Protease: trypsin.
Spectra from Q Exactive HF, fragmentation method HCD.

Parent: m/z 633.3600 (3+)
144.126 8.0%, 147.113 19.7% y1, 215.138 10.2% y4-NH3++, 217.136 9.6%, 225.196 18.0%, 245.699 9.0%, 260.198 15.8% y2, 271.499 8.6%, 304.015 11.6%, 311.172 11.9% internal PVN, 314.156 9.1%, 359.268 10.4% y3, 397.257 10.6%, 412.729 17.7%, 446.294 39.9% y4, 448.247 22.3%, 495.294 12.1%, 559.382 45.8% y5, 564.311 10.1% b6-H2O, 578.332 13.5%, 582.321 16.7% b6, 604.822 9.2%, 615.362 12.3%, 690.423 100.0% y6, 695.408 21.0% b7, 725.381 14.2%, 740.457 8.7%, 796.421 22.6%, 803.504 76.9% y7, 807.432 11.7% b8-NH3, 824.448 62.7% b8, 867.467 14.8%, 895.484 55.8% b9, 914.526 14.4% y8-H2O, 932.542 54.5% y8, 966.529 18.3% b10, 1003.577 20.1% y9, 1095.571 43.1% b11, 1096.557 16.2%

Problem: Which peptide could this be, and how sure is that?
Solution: VPVNATLEAAEIMLSVIK (highly likely)

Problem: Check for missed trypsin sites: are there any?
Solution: There are none.

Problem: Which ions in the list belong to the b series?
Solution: b6, b7, b8, b9, b10 and b11.

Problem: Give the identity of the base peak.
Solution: m/z 690.423 represents y6, namely the last 6 residues (MLSVIK), charge 1+.